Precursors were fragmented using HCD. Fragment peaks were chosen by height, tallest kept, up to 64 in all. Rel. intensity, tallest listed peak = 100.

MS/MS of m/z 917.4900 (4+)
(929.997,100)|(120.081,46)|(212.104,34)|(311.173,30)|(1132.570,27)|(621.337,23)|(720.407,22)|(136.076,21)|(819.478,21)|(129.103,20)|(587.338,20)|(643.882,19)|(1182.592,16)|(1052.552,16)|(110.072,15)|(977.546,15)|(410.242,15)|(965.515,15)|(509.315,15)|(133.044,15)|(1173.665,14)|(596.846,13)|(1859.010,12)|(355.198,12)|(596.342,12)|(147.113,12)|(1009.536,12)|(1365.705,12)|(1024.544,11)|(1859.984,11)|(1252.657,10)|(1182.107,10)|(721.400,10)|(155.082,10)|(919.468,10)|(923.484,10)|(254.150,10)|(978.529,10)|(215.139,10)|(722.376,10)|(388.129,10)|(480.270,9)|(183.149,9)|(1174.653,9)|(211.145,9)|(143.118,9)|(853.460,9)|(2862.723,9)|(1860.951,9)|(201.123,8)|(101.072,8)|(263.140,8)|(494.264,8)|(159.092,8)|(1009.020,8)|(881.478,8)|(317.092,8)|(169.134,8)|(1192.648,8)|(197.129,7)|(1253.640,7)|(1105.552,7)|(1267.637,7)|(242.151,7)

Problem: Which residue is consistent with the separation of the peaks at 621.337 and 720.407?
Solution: The gap comes to 99.070. The residue that fits is valine (V), residue mass 99.068.

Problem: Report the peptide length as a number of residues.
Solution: 35 residues.

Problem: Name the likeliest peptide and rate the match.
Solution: PNVPNVVVTGLTLVC(cam)SSAPGPLELDLTGDLESFKK (very strong)

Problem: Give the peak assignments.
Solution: 929.997 y_17++; 120.081 immonium F; 212.104 b_2; 311.173 b_3; 1132.570 y_21++; 621.337 b_6; 720.407 b_7; 819.478 b_8; 129.103 y_1-H2O; 1052.552 y_20++; 977.546 b_10; 410.242 int VPNV; 965.515 y_18++; 509.315 y_4; 133.044 immonium C(cam); 1173.665 b_12-H2O; 1859.010 y_17; 147.113 y_1; 1365.705 y_12; 1024.544 y_9; 1252.657 y_11; 1182.107 y_22++; 155.082 int PG; 923.484 y_8; 215.139 int LT; 183.149 int PL-CO; 1174.653 b_12-NH3; 211.145 int PL; 201.123 int VT; 494.264 int PGPLE; 1009.020 y_19++; 881.478 y_16++; 169.134 int VP-CO; 197.129 int VP

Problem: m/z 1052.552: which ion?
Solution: It is y_20++ at m/z 1052.552: the last 20 residues (SSAPGPLELDLTGDLESFKK), charge 2+.

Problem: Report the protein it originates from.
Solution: Rho GDP-dissociation inhibitor 1 (ARHGDIA, P52565), residues 65 to 99.

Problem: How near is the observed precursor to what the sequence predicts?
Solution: The deviation from the calculated m/z of 917.4879 is +2.3 ppm.